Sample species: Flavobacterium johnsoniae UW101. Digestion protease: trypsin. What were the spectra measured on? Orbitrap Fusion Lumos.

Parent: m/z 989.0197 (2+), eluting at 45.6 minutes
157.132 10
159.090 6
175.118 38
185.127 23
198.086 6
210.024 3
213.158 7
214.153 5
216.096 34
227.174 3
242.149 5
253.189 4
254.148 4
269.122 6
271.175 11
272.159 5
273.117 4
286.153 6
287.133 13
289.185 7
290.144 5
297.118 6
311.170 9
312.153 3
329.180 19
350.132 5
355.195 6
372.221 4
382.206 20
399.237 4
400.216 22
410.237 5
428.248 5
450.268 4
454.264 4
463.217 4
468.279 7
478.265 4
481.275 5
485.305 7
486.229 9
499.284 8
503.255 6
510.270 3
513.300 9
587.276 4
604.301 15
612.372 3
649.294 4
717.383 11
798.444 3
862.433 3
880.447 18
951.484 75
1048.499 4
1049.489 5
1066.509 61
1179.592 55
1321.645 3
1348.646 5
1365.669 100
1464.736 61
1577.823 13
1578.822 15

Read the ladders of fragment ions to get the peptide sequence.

The precursor at m/z 989.0197 with charge 2+ has a neutral mass of 1976.025 Da.

y fragments, read from the C-terminus, starting with one water and one proton (19.018):
y1 175.118: +156.100 = R
y2 290.144: +115.026 = D
y4 503.255: +213.111 = a gap that fits G + R, or N + V (order open)
y5 604.301: +101.046 = T
y6 717.383: +113.082 = L/I
y7 880.447: +163.064 = Y
y8 951.484: +71.037 = A
y9 1066.509: +115.025 = D
y10 1179.592: +113.083 = L/I
y11 1365.669: +186.077 = W
y12 1464.736: +99.067 = V
y13 1577.823: +113.087 = L/I
Step from the final y ion to the whole peptide (MH+): 399.21 = a gap, not read here

Beginning at a proton (1.007), read the b ions from the N-terminus:
b2 185.127: +184.120 = a gap that fits A + L/I (order open)
b3 272.159: +87.032 = S
b4 400.216: +128.057 = Q
b5 513.300: +113.084 = L/I
b6 612.372: +99.072 = V
b7 798.444: +186.072 = W

From these steps alone: [184.120]SQLVWLDAYLT[213.111]DR. L stands for leucine or isoleucine, which have the same mass.

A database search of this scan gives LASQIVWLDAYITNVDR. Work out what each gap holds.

The gap of 184.120 is LA, calculated 184.121.
The gap of 213.111 is NV, calculated 213.111.
The peptide's calculated mass is 1976.037 Da.

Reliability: almost certain
Annotation: 175.12 y1, 290.14 y2, 503.26 y4, 604.30 y5, 717.38 y6, 880.45 y7, 951.48 y8, 1066.51 y9, 1179.59 y10, 1365.67 y11, 1464.74 y12, 1577.82 y13, 185.13 b2, 272.16 b3, 400.22 b4, 513.30 b5, 612.37 b6, 798.44 b7, 273.12 y2-NH3, 486.23 y4-NH3, 587.28 y5-NH3, 862.43 y7-H2O, 1048.50 y9-H2O, 1049.49 y9-NH3, 1348.65 y11-NH3, 254.15 b3-H2O, 382.21 b4-H2O, 157.13 a2, 372.22 a4, 485.31 a5, 198.09 internal SQ-H2O, 213.16 internal IV, 214.15 internal QI-CO, 216.10 internal SQ, 242.15 internal QI, 269.12 internal ASQ-H2O, 286.15 internal VW, 287.13 internal ASQ, 311.17 internal SQI-H2O, 329.18 internal SQI, 350.13 internal DAY, 399.24 internal IVW, 428.25 internal SQIV, 463.22 internal LDAY, 159.09 imm. W, 1578.82 y13 isotope